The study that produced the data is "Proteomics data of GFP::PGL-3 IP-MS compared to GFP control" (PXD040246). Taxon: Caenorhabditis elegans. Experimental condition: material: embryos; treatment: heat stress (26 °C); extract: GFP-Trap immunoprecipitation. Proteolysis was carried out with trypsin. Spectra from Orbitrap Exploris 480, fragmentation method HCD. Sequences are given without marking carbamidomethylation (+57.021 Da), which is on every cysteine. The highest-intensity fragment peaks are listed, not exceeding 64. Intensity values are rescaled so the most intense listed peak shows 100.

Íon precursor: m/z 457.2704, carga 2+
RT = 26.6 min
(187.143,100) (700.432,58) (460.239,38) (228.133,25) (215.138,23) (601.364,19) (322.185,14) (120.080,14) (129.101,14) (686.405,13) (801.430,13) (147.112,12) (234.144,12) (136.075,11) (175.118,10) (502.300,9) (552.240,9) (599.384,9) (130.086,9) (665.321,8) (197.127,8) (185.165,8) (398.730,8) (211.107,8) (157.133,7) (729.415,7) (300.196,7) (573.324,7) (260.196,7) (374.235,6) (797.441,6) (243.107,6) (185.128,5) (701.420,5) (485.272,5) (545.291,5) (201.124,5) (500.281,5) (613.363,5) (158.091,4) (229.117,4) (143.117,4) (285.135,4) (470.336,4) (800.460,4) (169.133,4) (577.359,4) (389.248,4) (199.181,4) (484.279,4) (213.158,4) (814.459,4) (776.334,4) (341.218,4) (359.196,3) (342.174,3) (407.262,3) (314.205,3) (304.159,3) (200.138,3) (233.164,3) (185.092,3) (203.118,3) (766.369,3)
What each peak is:
y(1)	147.112
y(2)	234.144
y(4)	460.239
y(5)	573.324
y(6)	686.405
y(7)	814.459
b(2)	228.133
b(3)	341.218
y(1)-H2O	129.101
y(1)-NH3	130.086
y(7)-NH3	797.441
y(7)-H2O(2+)	398.730
b(2)-NH3	211.107
a(2)	200.138
Call: VQIIPESK (prob. 99%)
Monoisotopic mass: 912.5280 Da; Precursor error: -2.0 ppm; Explained intensity: 26%; Backbone bonds with an ion: 6 of 7; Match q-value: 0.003; From protein: RAVE complex protein Rav1 C-terminal domain-containing protein (rbc-1, A0A4V0IKJ4); Organism: Caenorhabditis elegans; Order not shown by the fragments: P5-E6